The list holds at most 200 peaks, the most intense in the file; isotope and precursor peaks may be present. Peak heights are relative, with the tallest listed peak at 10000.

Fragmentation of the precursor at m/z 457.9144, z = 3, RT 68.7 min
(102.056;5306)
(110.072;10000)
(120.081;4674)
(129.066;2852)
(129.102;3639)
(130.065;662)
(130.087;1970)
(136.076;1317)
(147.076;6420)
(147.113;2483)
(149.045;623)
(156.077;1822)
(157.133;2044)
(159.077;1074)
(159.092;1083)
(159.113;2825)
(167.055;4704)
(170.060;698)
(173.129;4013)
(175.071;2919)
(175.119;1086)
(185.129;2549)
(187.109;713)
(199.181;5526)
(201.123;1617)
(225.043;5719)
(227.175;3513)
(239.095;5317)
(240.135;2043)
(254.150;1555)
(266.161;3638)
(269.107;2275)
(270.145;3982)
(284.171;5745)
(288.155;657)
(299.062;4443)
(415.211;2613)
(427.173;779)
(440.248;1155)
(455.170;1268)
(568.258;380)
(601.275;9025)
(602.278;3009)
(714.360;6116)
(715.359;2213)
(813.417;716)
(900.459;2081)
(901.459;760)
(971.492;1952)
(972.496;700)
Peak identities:
147.113 → y1 +K
284.171 → y2 +H
415.211 → y3 +M
601.275 → y5 +GE
714.360 → y6 +L
900.459 → y8 +SV
971.492 → y9 +A
175.071 → b2 +SS
288.155 → b3 +L
129.102 → y1-H2O
130.087 → y1-NH3
266.161 → y2-H2O
270.145 → b3-H2O
147.076 → a2
157.133 → internal-LA-CO
159.077 → internal-AS
159.113 → internal-SV-CO
173.129 → internal-SL-CO
185.129 → internal-LA
187.109 → internal-SV
199.181 → internal-LL-CO
201.123 → internal-SL
227.175 → internal-LL
269.107 → internal-MH
455.170 → internal-GEMH
102.056 → immonium E
110.072 → immonium H
602.278 → y5 iso1
715.359 → y6 iso1
901.459 → y8 iso1
972.496 → y9 iso1
Possible identities:
- SSLLASVLGEMHK	0.99
Modified residues: none | Elemental formula: C59H102N16O19S | Calculated monoisotopic mass: 1370.7228 Da | Intensity explained: 71% | Bonds covered: 9 of 12 | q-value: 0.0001 | Neutral mass: 1370.721 Da

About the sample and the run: Taxon: Arabidopsis thaliana. Experimental condition: strain: Col-0; material: roots; treatment: naphthyl acetic acid; dose: 5 µM; time: 3 days after treatment (17 days growth); medium: 0.3x Murashige and Skoog, 1% sucrose, liquid; extract: anti-GFP co-immunoprecipitation of crosslinked microsomes. Enzyme used for proteolysis: trypsin. Instrument: Q Exactive.